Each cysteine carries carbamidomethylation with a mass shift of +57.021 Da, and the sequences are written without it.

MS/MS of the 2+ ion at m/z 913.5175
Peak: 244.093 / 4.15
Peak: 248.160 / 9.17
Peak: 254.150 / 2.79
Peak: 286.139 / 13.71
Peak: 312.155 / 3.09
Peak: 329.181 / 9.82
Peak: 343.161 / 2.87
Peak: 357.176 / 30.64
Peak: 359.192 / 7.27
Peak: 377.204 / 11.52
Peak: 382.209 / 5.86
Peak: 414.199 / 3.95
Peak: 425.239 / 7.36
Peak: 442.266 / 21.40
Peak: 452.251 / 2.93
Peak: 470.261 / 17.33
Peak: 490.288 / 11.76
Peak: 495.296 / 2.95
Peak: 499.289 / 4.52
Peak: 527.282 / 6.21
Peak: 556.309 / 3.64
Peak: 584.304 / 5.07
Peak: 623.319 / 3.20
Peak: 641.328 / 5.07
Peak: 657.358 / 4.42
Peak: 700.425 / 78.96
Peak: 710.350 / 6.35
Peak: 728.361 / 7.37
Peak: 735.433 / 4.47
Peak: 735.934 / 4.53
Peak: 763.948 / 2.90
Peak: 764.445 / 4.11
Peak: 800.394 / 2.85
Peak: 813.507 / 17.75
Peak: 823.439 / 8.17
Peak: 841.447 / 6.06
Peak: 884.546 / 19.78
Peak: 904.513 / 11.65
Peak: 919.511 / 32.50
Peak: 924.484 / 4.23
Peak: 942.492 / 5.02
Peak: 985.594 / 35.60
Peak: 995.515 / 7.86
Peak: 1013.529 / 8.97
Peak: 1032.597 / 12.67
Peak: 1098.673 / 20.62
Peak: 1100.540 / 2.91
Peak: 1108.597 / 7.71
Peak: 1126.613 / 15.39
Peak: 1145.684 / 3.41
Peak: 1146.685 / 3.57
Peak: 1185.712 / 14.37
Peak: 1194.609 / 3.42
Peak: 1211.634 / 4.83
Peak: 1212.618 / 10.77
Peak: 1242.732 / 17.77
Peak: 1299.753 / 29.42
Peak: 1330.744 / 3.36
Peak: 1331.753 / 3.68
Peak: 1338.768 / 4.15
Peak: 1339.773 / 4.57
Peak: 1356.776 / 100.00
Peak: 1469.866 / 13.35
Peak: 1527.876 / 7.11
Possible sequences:
  LGDALGGGSLTALPIIETK, 0.99
Mods: none; Monoisotopic mass: 1825.0197 Da; Error: +0.4 ppm; Bond coverage: 14 of 18; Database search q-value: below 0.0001
Fragment annotation: 248.160: y2 | 377.204: y3 | 490.288: y4 | 700.425: y6 | 813.507: y7 | 884.546: y8 | 985.594: y9 | 1098.673: y10 | 1185.712: y11 | 1242.732: y12 | 1299.753: y13 | 1356.776: y14 | 1469.866: y15 | 735.433: y15++ | 286.139: b3 | 357.176: b4 | 470.261: b5 | 527.282: b6 | 584.304: b7 | 641.328: b8 | 728.361: b9 | 841.447: b10 | 942.492: b11 | 1013.529: b12 | 1126.613: b13 | 359.192: y3-H2O | 1338.768: y14-H2O | 452.251: b5-H2O | 623.319: b8-H2O | 710.350: b9-H2O | 823.439: b10-H2O | 924.484: b11-H2O | 995.515: b12-H2O | 1108.597: b13-H2O | 329.181: a4 | 442.266: a5 | 499.289: a6 | 556.309: a7 | 904.513: precursor-H2O++ | 244.093: int(GDA) | 735.934: y15++ M+1 | 1339.773: y14-H2O M+1

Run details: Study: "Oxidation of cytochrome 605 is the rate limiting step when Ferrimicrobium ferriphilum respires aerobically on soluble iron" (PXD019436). Source species: Ferrimicrobium acidiphilum DSM 19497. Recorded for this sample: strain: DSM 19497; material: cells. The protease used was trypsin. Acquired on Orbitrap Fusion with HCD.